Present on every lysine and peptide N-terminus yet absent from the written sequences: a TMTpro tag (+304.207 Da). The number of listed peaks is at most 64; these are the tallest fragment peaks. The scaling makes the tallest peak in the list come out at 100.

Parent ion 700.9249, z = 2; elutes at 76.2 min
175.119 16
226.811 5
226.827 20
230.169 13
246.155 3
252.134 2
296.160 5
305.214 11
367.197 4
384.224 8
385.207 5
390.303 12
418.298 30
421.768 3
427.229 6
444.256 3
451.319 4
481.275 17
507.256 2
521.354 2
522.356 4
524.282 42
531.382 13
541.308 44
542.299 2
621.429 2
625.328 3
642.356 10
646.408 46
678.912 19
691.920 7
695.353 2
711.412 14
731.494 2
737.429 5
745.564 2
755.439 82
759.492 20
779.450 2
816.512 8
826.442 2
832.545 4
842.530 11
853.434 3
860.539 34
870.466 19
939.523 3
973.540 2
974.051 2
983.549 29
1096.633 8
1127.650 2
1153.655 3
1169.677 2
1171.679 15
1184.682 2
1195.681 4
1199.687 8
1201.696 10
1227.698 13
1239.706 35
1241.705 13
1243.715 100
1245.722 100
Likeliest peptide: LLDLTPPTAR - 0.99
Mods: only the fixed ones | Formula: C57[13C]7H110N14[15N]2O18 | Calculated monoisotopic mass: 1399.8360 Da | Error: -0.5 ppm | Explained intensity: 50% | Backbone bonds with an ion: 8 of 9 | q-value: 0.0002
Explained peaks:
* 175.12 = y1
* 246.16 = y2
* 296.16 = int. TPP
* 305.21 = intact tag
* 367.20 = int. PPTA
* 390.30 = a1
* 418.30 = b1
* 427.23 = y4-NH3
* 444.26 = y4
* 524.28 = y5-NH3
* 531.38 = b2
* 541.31 = y5
* 625.33 = y6-NH3
* 642.36 = y6
* 646.41 = b3
* 691.92 = precursor-H2O²⁺
* 731.49 = a4
* 737.43 = y7-H2O
* 755.44 = y7
* 759.49 = b4
* 832.55 = a5
* 842.53 = b5-H2O
* 853.43 = y8-NH3
* 860.54 = b5
* 870.47 = y8
* 983.55 = y9

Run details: The digesting enzyme was trypsin. Data were collected on Orbitrap Fusion Lumos.